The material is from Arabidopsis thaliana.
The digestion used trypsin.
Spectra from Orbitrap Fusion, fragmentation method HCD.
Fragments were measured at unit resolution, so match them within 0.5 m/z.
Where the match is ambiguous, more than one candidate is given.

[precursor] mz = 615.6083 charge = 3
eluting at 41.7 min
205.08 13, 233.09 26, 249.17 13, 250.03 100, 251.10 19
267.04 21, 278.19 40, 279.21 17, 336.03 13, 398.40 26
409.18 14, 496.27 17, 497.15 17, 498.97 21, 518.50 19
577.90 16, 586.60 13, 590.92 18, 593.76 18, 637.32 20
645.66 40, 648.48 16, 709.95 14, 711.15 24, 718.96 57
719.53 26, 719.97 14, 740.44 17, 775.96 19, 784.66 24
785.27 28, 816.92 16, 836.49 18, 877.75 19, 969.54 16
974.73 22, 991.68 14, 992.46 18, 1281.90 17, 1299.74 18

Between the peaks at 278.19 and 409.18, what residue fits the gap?
The spacing comes out at 130.99. That corresponds to methionine (M), residue mass 131.04.

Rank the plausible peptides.
NYMFGLQGGHNEVNQH
How sure: very strong

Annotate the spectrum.
398.40 → y3
497.15 → y4
249.17 → y4(2+)
740.44 → y6
877.75 → y7
991.68 → y9
496.27 → y9(2+)
645.66 → y12(2+)
718.96 → y13(2+)
784.66 → y14(2+)
577.90 → y15(3+)
278.19 → b2
409.18 → b3
709.95 → y13-18(2+)
836.49 → b7-18 or b15-18(2+)